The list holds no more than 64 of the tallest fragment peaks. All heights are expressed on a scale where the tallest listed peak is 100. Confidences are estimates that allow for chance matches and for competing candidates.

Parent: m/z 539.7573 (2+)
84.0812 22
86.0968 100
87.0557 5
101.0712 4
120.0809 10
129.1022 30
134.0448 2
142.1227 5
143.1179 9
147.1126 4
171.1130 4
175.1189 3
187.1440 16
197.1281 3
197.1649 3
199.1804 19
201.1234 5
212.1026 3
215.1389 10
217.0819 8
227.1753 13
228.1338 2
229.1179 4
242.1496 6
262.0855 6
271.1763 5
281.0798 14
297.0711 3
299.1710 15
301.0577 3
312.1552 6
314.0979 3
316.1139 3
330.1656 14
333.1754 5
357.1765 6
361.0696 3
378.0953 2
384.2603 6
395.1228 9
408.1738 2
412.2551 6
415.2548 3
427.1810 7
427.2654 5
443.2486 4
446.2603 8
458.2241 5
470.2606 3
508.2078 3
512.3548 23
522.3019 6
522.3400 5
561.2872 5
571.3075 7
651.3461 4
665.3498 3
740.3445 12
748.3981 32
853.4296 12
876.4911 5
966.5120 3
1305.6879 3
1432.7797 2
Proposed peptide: ITDLQLNM(ox)D [0.99]
Modifications: oxidation on M8
Precursor mass error: -1.1 ppm
Share of listed intensity explained: 40%
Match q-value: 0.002
Organism: Candidatus Nitrosocaldus
Order not fixed by the main ion series: I1-T2
Peak labels: {"imm(L/I)": 86.0968, "imm(N)": 87.0557, "imm(Q)": 101.0712, "y1": 134.0448, "a2": 187.1440, "b2-H2O": 197.1281, "b2": 215.1389, "y2-CH4SO": 217.0819, "y2": 281.0798, "b3-H2O": 312.1552, "b3": 330.1656, "DLQ internal": 357.1765, "y3-NH3": 378.0953, "y3": 395.1228, "a4": 415.2548, "b4": 443.2486, "TDLQ internal": 458.2241, "DLQL internal": 470.2606, "y4": 508.2078, "b5": 571.3075}

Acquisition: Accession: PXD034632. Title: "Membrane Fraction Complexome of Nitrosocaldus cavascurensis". Sample source (organism): Candidatus Nitrosocaldus cavascurensis. Protein digestion was performed with trypsin. The instrument used was Q Exactive HF. Note that fragments of known charge are reported as if singly charged.